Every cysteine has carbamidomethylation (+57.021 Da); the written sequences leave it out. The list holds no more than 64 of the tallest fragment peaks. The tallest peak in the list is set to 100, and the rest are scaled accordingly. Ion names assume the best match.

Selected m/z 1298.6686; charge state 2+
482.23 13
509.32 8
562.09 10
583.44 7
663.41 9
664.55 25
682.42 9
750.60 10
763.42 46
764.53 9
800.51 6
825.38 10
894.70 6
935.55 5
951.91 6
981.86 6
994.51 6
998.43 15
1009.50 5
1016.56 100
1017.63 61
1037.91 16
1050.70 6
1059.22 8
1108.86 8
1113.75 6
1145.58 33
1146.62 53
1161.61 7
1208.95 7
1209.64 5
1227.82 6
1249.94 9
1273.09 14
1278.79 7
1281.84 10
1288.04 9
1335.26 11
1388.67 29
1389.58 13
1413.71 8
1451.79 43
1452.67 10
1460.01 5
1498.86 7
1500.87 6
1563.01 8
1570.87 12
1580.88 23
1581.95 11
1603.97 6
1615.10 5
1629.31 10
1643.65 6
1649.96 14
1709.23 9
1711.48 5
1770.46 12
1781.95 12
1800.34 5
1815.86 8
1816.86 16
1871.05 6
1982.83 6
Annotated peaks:
1016.56  y8
1145.58  y9 +E
1388.67  y12 +SGV
1815.86  y16
482.23  b5
682.42  b7 +VT
894.70  b9 +VL
1009.50  b10 +D
1451.79  b15
1580.88  b16 +E
998.43  y8-H2O
1498.86  y13-H2O
763.42  b8-H2O
1278.79  b13-NH3
764.53  b8-H2O isotope
1017.63  y8 isotope
1389.58  y12 isotope
1452.67  b15 isotope
1581.95  b16 isotope
Shortlist:
1. [Delta:H(2)C(2)]-VLDGAVTVLDAQSGVEPQTETVWR (toss-up)

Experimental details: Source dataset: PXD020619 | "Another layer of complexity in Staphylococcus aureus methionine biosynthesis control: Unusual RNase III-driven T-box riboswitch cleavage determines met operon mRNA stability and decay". The sample is from Staphylococcus aureus subsp. aureus str. Newman. Proteolysis was carried out with trypsin. How were the ions fragmented? By CID. MS2 resolution: low (0.5 m/z tolerance).